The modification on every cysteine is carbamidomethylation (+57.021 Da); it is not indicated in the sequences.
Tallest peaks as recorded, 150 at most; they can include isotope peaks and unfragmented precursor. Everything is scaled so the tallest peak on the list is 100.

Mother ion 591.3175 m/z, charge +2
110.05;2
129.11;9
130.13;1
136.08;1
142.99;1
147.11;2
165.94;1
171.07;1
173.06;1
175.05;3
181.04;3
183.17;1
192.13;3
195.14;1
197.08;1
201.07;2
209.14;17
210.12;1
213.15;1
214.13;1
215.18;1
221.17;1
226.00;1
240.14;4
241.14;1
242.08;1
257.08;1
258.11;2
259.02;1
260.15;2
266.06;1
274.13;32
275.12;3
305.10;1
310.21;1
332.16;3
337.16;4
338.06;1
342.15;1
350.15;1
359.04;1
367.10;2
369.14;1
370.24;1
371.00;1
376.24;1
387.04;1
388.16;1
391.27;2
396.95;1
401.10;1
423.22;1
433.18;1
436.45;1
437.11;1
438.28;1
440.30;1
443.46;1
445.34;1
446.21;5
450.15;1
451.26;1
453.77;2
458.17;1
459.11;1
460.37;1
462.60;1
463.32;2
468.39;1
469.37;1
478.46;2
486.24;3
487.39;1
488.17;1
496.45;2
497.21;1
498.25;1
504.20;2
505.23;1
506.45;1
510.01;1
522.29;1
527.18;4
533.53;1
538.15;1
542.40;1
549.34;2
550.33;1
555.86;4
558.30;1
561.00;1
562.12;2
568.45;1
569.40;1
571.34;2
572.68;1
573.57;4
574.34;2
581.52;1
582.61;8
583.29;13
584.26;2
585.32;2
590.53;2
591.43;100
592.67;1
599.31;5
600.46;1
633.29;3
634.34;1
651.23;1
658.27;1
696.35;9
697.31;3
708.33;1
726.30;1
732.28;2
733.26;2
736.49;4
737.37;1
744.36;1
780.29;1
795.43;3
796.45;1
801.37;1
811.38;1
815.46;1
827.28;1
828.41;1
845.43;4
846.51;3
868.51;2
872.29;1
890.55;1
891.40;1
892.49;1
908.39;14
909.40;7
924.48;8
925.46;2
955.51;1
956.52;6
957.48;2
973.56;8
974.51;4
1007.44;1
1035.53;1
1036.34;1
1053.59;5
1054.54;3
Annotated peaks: 175.05 y1 +R, 274.13 y2 +V, 446.21 y4 +GD, 583.29 y5 +H, 696.35 y6 +I, 795.43 y7 +V, 924.48 y8 +E, 1053.59 y9 +E, 527.18 y9(2+), 258.11 b2 +KE, 486.24 b4 +EV, 599.31 b5 +I, 736.49 b6 +H, 908.39 b8 +GD, 1007.44 b9 +V, 1035.53 y9-18, 240.14 b2-18, 369.14 b3-18, 891.40 b8-17, 582.61 parent-18(2+), 110.05 immonium H, 487.39 b4 M+1, 584.26 y5 M+1, 600.46 b5 M+1, 697.31 y6 M+1, 737.37 b6 M+1, 796.45 y7 M+1, 909.40 b8 M+1, 925.46 y8 M+1, 1054.54 y9 M+1
Proposed sequence: KEEVIHGDVR (confidence 0.99)
Molecular formula: C50H84N16O17
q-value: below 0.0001
Order not shown by the fragments: G7-D8

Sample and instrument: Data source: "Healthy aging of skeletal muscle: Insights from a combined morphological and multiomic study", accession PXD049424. Species: Homo sapiens. Protease: trypsin. Run on Orbitrap Fusion Lumos, fragmented with HCD. Fragments were measured at unit resolution, so match them within 0.5 m/z.